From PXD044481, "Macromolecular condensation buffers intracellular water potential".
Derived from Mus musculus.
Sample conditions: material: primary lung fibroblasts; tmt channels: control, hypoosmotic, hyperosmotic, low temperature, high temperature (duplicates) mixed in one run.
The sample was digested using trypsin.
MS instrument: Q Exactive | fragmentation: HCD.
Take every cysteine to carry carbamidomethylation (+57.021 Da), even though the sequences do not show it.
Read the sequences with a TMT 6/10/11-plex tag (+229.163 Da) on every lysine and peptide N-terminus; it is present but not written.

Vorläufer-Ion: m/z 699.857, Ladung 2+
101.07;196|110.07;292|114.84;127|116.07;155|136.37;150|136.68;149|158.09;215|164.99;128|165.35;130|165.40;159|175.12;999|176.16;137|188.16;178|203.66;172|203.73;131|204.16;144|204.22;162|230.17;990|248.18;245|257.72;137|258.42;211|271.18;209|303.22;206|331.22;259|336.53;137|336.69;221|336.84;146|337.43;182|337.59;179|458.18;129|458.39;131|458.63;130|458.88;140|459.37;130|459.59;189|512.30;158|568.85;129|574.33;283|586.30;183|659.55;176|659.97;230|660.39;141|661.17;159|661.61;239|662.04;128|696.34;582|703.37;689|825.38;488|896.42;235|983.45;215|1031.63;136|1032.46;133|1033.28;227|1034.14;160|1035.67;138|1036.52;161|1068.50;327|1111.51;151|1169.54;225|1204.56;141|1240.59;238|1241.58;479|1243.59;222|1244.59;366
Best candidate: TYSDEASQLR
Confidence: confident, 99%
Not ruled out: none in contention
Modifications: only the fixed ones
Explained intensity: 41%
Cleavages seen: 7 of 9
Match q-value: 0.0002
Stretches of unproven order: Y2-D4
Marked peaks:
Q immonium 101.07
y1-NH3 158.09
y1 175.12
tag ion 230.17
y2-NH3 271.18
a1 303.22
b1 331.22
y5 574.33
b4 696.34
y6 703.37
b5 825.38
b6 896.42
b7 983.45
y9 1068.50
b8 1111.51